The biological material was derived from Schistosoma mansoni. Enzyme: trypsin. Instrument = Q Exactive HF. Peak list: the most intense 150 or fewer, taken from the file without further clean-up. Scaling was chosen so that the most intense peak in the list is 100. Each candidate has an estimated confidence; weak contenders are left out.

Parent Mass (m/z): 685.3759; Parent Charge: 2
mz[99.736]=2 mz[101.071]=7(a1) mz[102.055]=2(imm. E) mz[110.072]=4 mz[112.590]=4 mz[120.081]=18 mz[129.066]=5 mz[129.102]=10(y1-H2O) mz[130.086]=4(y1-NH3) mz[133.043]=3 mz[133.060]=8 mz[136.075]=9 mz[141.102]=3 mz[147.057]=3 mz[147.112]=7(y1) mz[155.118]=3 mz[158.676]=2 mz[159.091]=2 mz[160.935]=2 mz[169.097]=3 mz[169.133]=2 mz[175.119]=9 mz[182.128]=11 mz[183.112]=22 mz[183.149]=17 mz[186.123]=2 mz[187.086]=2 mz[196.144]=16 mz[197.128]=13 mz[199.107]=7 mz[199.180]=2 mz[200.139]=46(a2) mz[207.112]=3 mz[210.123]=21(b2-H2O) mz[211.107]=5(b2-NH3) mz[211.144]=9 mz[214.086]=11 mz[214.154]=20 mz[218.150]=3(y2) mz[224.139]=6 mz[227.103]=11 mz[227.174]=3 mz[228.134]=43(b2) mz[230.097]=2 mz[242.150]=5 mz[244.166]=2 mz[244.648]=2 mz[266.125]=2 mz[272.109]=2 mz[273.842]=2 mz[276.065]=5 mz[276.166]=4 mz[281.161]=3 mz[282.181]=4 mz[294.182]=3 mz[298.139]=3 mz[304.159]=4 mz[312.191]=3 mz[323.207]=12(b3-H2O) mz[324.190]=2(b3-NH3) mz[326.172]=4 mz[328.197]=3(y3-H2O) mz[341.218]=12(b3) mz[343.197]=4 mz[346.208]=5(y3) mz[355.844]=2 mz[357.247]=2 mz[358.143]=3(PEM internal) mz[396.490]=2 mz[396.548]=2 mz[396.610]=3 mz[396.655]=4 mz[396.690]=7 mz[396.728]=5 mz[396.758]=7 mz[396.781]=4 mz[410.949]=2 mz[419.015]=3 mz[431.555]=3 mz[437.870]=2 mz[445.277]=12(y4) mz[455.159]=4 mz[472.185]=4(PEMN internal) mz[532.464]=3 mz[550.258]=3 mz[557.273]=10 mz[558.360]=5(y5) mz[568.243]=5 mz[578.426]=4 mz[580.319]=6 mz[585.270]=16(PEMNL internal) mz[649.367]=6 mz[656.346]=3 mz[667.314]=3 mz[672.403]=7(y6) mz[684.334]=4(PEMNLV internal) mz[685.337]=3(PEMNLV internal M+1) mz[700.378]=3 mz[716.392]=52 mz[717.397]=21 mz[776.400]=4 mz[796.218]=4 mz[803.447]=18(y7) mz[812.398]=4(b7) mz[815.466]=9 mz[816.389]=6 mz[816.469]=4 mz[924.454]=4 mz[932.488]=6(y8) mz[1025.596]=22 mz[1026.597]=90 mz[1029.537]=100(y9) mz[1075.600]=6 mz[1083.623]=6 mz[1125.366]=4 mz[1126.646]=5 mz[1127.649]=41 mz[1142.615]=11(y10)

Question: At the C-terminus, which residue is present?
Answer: K (lysine).

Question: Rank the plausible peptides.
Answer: QVIPEMNLVQAK
Confidence in the match: 0.99
Not ruled out: none
Probably co-isolated: QITPIVPTIETR, 2+, precursor 684.40. Ions: y1 175.12, b2 242.15, y2 276.17, b3 343.20, y6 716.39, y7 815.47, y9 1025.60, y10 1126.65